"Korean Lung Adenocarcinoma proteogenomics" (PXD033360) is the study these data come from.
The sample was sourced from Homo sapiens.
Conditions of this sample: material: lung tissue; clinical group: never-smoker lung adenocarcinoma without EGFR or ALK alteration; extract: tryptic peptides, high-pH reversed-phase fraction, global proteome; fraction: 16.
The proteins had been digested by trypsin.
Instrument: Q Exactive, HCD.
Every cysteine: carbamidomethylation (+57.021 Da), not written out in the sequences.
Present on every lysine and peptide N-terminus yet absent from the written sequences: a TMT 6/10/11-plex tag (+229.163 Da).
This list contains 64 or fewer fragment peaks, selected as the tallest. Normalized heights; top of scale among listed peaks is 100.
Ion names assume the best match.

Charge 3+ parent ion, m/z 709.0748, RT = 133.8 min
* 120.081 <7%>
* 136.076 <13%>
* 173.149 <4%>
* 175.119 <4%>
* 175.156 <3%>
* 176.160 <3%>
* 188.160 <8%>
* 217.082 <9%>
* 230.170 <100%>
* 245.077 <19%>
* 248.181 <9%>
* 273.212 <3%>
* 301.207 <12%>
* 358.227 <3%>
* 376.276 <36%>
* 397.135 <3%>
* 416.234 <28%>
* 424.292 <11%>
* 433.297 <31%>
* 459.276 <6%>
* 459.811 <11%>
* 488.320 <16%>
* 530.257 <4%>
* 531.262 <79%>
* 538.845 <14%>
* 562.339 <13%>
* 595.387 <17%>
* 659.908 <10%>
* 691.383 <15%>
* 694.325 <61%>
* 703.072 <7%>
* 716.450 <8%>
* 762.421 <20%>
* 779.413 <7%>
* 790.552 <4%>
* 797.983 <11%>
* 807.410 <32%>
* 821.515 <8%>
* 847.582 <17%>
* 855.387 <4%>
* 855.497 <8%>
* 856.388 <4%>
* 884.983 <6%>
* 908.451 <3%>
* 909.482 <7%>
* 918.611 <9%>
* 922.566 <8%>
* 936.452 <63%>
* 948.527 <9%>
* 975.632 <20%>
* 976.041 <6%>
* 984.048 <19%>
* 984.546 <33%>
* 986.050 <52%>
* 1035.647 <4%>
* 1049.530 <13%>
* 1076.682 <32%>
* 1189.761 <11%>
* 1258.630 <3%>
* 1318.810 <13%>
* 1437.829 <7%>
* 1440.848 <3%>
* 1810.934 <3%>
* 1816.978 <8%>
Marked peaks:
  230.17 intact tag
  531.26 b3
  936.45 b6
  694.33 b4
  376.28 y1
  1076.68 y7
  807.41 b5
  416.23 b2
  975.63 y6
  595.39 y8++
  847.58 y4
  488.32 y6++
  538.85 y7++
  1318.81 y9
  136.08 imm Y
  1049.53 b7
  301.21 b1
  424.29 y4++
  1189.76 y8
  797.98 y11++
  459.81 y5++
  659.91 y9++
  918.61 y5
  855.50 y12++
  716.45 y10++
  779.41 a5
  703.07 precursor-H2O+++
  790.55 y3
  908.45 a6
  273.21 a1
What it could be:
1) ADDYIEITGAGGKK [99%]
PTMs: only the fixed ones
Monoisotopic mass: 2124.2035 Da
Precursor error: -0.4 ppm
Explained intensity: 66%
Bonds covered: 12 of 13
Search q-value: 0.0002
Protein's organism: Homo sapiens
Observed mass: 2124.203 Da